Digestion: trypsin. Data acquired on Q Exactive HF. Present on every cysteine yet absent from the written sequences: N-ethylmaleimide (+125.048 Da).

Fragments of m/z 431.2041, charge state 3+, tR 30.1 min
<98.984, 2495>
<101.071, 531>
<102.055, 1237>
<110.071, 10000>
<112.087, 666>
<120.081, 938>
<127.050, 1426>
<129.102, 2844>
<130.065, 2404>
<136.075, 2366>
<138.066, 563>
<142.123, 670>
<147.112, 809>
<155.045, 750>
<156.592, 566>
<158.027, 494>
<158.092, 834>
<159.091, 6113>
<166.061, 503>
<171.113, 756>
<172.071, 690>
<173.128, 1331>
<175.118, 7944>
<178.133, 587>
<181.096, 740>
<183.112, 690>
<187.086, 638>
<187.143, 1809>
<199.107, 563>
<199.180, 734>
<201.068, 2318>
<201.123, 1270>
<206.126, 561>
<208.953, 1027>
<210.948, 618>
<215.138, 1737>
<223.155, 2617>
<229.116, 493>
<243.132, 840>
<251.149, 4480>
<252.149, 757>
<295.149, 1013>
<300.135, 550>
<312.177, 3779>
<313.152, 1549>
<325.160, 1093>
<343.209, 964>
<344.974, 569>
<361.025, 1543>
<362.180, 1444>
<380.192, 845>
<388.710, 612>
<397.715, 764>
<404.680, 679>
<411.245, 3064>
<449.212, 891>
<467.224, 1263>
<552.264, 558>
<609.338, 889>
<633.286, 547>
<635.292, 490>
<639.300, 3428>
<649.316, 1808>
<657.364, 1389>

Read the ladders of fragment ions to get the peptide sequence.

Since the precursor at m/z 431.2041 has charge 3+, its neutral mass is 1290.590 Da.

y ions read from the C-terminal end; the starting point is water plus a proton (19.018):
y1 175.118: +156.100 = R
y2 312.177: +137.059 = H
y3 411.245: +99.068 = V
y4 639.300: +228.055 = C(+125.05)
Delta mass, final y ion to intact peptide (MH+): 652.30 = residues left unassigned

Reading from the N-terminal end, the b series starts at a proton (1.007):
b2 251.149: +250.142 = a gap that could be H + L/I
b3 380.192: +129.043 = E
b4 467.224: +87.032 = S

Given the precursor mass, the b ion at 467.224 and the y ion at 639.300 break bonds that are 186.08 apart: W

Result: (250.142 Da)ESWCVHR, incomplete where a mass is shown.

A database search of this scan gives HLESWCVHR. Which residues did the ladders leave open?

HL accounts for the 250.142 gap (calc. 250.143).
Its calculated mass is 1290.593 Da, and the precursor gives 1290.590.

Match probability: 99%
Peak identities: 102.055 = immonium E | 110.071 = immonium H | 112.087 = immonium R-NH3 | 156.592 = y2++ | 158.092 = y1-NH3 | 159.091 = immonium W | 175.118 = y1 | 206.126 = y3++ | 215.138 = internal-LE-CO | 223.155 = a2 | 243.132 = internal-LE | 251.149 = b2 | 295.149 = y2-NH3 | 312.177 = y2 | 362.180 = b3-H2O | 380.192 = b3 | 404.680 = y5-NH3++ | 411.245 = y3 | 449.212 = b4-H2O | 467.224 = b4 | 635.292 = b5-H2O | 639.300 = y4